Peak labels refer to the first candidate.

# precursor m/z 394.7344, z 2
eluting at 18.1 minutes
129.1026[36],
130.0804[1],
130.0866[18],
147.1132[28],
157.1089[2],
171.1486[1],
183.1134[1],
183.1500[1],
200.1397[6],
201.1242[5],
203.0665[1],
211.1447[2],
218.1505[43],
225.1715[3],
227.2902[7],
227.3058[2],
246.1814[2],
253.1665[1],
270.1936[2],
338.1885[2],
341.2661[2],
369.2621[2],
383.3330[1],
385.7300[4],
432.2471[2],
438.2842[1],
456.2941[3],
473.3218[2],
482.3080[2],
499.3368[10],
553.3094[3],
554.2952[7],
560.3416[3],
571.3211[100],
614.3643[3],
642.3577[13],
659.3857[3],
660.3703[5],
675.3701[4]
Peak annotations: 129.10 [y1-H2O], 130.09 [y1-NH3], 147.11 [y1], 200.14 [y2-H2O], 201.12 [y2-NH3], 203.07 [int SD], 218.15 [y2], 253.17 [b2-NH3], 270.19 [b2], 341.27 [a3], 369.26 [b3], 385.73 [p-H2O^2], 438.28 [b4-H2O], 456.29 [b4], 553.31 [b5-H2O], 554.30 [b5-NH3], 571.32 [b5], 614.36 [a6], 642.36 [b6]
First choice: RIVSDAK
ID confidence: 0.99
Calculated monoisotopic mass: 787.4552 Da | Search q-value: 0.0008

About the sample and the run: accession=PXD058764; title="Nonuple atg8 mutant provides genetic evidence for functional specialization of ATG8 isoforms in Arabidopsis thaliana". Source species: Arabidopsis thaliana. Sample conditions: strain: Col-0; material: seedlings, 7-day-old; extract: streptavidin pull-down of biotinylated proteins, on-bead trypsin digest. The digest was prepared with trypsin. Spectra were acquired by HCD fragmentation; the instrument was Orbitrap Exploris 480.